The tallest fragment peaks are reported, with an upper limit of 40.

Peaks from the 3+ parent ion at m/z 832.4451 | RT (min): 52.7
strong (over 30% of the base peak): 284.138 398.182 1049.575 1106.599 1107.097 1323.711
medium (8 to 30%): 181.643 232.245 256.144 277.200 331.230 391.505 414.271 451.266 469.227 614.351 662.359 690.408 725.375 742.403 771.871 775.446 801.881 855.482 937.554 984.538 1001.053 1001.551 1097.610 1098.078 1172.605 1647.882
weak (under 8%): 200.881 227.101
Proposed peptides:
* PWNPPQKPNLPELELQGPEALK - 99%
Modifications: none
Chemical formula: C115H179N29O33
Mass error: -3.4 ppm
Protein: ATP synthase subunit H, mitochondrial (ATP14, Q12349)
Measured neutral mass: 2494.313 Da
Residues the ladder does not order: P1-W2, P5-K7, P8-L10, P11-E12, G17-E19, A20-K22
Annotation:
y(19)++: 1049.575
b(3): 398.182
b(2): 284.138
y(20)++ M+1: 1107.097
y(12): 1323.711
y(20)++: 1106.599
y(6): 614.351
a(2): 256.144
y(15): 1647.882
y(18)++ M+1: 1001.551
int. PPQK: 451.266
y(8): 855.482
y(9): 984.538
y(10): 1097.610
y(12)++: 662.359
b(10): 1172.605
y(7): 742.403
y(18)++: 1001.053
y(7)-NH3: 725.375
y(3): 331.230
y(20)-NH3++: 1098.078
int. PELE: 469.227
int. PE: 227.101

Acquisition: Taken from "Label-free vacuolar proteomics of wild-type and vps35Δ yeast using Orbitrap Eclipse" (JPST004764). The specimen is from Saccharomyces cerevisiae. Sample details: strain: BY4741; material: isolated vacuoles; genotype: vps35 deletion; time: stationary phase. Digestion of the proteins employed trypsin. For these measurements the instrument was Orbitrap Eclipse and fragmentation was done by HCD.